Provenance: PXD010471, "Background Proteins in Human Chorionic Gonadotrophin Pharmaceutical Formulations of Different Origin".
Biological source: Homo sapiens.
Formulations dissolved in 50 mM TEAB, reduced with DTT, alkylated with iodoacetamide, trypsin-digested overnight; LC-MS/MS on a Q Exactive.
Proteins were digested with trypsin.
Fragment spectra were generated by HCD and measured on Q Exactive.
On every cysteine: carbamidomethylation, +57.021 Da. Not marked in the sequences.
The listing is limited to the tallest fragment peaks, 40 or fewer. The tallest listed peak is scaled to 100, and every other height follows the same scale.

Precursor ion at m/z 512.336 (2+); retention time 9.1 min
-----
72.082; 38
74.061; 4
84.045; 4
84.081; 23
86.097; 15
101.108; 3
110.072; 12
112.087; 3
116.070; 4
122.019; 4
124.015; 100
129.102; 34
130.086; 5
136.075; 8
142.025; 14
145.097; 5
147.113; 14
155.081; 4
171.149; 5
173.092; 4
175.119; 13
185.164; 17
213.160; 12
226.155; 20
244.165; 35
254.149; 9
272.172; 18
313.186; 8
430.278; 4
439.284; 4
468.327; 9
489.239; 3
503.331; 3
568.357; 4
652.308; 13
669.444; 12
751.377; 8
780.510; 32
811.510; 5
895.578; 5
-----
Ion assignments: 147.113 is y_1 | 244.165 is y_2 | 811.510 is y_7 | 213.160 is b_2 | 468.327 is b_4 | 780.510 is b_7 | 439.284 is b_8^2 | 129.102 is y_1-18 | 130.086 is y_1-17 | 226.155 is b_4-17^2 | 430.278 is b_8-18^2 | 185.164 is a_2 | 503.331 is prec-18^2 | 313.186 is PSK internal | 72.082 is imm. V | 84.081 is imm. K-17 | 86.097 is imm. L/I | 101.108 is imm. K | 112.087 is imm. R-17
Top hit: VLVRPSKPK
ID confidence: 0.98
PTMs: none
Elemental formula: C47H86N14O11
Matched intensity: 53%
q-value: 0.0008
Protein: CXADR-like membrane protein (CLMP, Q9H6B4)
Position in protein: 128-136
Observed mass: 1022.657 Da